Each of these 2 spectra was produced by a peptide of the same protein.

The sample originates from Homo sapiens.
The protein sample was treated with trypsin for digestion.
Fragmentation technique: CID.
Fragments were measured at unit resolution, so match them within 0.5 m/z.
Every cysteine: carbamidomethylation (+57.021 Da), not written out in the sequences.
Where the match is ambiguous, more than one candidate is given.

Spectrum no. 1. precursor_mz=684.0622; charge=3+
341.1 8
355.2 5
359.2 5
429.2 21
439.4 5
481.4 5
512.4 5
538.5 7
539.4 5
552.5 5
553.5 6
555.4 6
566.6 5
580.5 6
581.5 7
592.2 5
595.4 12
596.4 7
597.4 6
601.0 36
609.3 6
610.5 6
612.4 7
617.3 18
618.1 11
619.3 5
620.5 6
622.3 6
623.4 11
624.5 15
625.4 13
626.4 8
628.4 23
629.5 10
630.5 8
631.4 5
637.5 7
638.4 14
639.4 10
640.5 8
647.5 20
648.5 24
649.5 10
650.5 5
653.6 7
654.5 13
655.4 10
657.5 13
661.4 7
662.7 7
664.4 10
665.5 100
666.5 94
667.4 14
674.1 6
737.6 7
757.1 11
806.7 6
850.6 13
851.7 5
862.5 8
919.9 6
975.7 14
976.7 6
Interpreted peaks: 628.4 y5; 862.5 y7 +SM(ox); 975.7 y8 +I; 552.5 y9++ +Q; 601.0 y10++ +P; 657.5 y11++ +L; 757.1 y13++ +QA; 806.7 y14++ +V; 439.4 b4; 737.6 b7 +VQA; 850.6 b8 +L; 638.4 b12++ or a6; 648.5 b6-H2O or y11-H2O++; 629.5 y5 13C; 851.7 b8 13C; 976.7 y8 13C
Peptide call: VLLLVQALPQISM(ox)PQEVR
Estimated probability: 98%
Competing matches: nothing close

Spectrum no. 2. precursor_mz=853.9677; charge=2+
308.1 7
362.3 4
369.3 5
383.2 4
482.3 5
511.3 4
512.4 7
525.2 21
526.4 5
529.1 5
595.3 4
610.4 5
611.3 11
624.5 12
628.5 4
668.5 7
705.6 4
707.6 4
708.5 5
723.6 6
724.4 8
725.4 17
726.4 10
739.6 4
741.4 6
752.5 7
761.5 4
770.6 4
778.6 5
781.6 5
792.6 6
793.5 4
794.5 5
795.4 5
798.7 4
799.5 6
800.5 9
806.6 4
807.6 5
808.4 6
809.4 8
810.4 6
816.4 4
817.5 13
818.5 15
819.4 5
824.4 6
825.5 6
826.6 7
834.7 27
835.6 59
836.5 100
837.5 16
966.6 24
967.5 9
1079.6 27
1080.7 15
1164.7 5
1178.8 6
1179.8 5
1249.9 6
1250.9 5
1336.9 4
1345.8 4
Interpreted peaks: 362.3 y3 +NTK; 525.2 y4 +Y; 624.5 y5 +V; 725.4 y6 +T; 966.6 y8 +IQ; 1079.6 y9 +L; 1178.8 y10 +V; 1249.9 y11 +A; 628.5 b6; 741.4 b7 +L; 1345.8 b12; 511.3 b5-H2O; 512.4 b5-NH3; 610.4 b6-H2O; 611.3 b6-NH3; 723.6 b7-H2O; 724.4 b7-NH3; 836.5 b8-H2O; 1164.7 b11-H2O; 526.4 y4 13C; 967.5 y8 13C; 1080.7 y9 13C; 1179.8 y10 13C; 1250.9 y11 13C
Peptide call: QSLEAVLIQTVYNTK
Estimated probability: 99%
Competing matches: nothing close

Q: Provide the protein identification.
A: Basement membrane-specific heparan sulfate proteoglycan core protein (HSPG2, P98160).